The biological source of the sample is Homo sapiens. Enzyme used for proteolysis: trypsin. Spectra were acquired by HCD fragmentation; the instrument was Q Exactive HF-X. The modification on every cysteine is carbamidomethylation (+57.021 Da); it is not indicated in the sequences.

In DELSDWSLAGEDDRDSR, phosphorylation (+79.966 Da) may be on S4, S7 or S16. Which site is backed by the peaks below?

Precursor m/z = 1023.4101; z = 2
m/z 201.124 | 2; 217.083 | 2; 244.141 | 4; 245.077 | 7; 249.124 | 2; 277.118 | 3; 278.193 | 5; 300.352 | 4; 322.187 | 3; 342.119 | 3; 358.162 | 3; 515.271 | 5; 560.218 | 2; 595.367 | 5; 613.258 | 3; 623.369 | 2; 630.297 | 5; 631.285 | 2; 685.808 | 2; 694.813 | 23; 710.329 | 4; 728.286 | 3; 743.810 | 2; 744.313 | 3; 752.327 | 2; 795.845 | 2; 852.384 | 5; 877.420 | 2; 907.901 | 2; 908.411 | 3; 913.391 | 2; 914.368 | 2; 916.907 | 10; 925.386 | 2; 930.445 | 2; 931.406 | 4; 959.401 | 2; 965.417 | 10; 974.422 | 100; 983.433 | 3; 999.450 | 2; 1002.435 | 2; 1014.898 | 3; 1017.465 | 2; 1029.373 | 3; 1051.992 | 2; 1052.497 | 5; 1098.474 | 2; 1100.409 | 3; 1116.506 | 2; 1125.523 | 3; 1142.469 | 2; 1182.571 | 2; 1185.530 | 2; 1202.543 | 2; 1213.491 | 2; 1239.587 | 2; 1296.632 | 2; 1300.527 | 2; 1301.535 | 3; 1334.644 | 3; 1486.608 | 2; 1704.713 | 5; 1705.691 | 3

y4 at 613.258, y9 at 1100.409 and b15 at 1704.713: consistent with S16, not with S7. For y4 at 613.258, y9 at 1100.409 and b15 at 1704.713, S16 gives a match and placement on S4 gives none. The peptide is DELSDWSLAGEDDRDS[Phospho]R; the site is S16.

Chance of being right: 99%
Peak labels: {"201.124": "int(LS)", "217.083": "a2", "244.141": "y2-H3PO4", "245.077": "b2", "342.119": "y2", "358.162": "b3", "515.271": "y4-H3PO4", "560.218": "b5", "613.258": "y4", "630.297": "y5-H3PO4", "694.813": "y12-H3PO4++", "728.286": "y5", "743.810": "y12++", "744.313": "y12++ isotope", "752.327": "y13-H3PO4++", "795.845": "y14-H3PO4++", "852.384": "y15-H3PO4++", "916.907": "y16-H3PO4++", "931.406": "y8-H3PO4", "974.422": "parent-H3PO4++", "999.450": "b9-H2O", "1002.435": "y9-H3PO4", "1014.898": "parent-NH3++", "1017.465": "b9", "1029.373": "y8", "1100.409": "y9", "1185.530": "b11-H2O", "1202.543": "y11-H3PO4", "1213.491": "y10", "1300.527": "y11", "1301.535": "y11 isotope", "1486.608": "y12", "1704.713": "b15"}